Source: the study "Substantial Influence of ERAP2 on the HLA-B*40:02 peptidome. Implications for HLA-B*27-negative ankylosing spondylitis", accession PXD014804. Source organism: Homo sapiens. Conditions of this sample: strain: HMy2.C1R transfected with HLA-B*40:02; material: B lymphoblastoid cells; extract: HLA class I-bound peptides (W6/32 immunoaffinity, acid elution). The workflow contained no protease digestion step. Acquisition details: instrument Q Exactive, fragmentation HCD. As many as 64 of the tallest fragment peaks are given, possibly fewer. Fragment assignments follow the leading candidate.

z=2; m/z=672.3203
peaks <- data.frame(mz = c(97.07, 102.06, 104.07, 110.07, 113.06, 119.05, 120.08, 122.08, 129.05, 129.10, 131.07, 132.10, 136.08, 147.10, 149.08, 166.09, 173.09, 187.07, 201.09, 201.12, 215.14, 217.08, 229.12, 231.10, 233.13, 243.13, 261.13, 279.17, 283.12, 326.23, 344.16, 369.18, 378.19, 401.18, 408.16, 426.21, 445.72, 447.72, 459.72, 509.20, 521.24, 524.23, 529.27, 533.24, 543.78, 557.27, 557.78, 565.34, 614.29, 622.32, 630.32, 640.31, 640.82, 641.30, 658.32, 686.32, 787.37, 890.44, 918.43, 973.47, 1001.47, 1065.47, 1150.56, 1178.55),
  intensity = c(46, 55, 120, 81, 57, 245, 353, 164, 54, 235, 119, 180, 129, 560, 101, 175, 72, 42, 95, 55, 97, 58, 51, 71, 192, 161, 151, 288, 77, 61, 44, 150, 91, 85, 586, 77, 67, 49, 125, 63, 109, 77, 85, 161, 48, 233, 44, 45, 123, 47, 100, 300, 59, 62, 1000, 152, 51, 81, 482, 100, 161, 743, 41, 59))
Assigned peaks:
166.09: y(1)
279.17: y(2)
426.21: y(3)
686.32: y(5)
787.37: y(6)
401.18: b(3)
557.27: b(5)
658.32: b(6)
378.19: b(7)^2
918.43: b(8)
459.72: b(8)^2
1065.47: b(9)
533.24: b(9)^2
1178.55: b(10)
622.32: y(5)-64
640.31: b(6)-18
369.18: b(7)-18^2
1001.47: b(9)-64
524.23: b(9)-18^2
529.27: a(5)
630.32: a(6)
890.44: a(8)
1150.56: a(10)
201.12: internal VT
261.13: internal PY
408.16: internal PYM[Oxidation]
509.20: internal TPYM[Oxidation]
521.24: internal PYM[Oxidation]I
102.06: E immonium
120.08: F immonium
136.08: Y immonium
Top hit: REDGVTPYM[Oxidation]IF, probability 0.99
Modifications: oxidation on M9
Calculated monoisotopic mass: 1342.6227 Da
Explained intensity: 64%
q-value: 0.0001
Precursor neutral mass: 1342.626 Da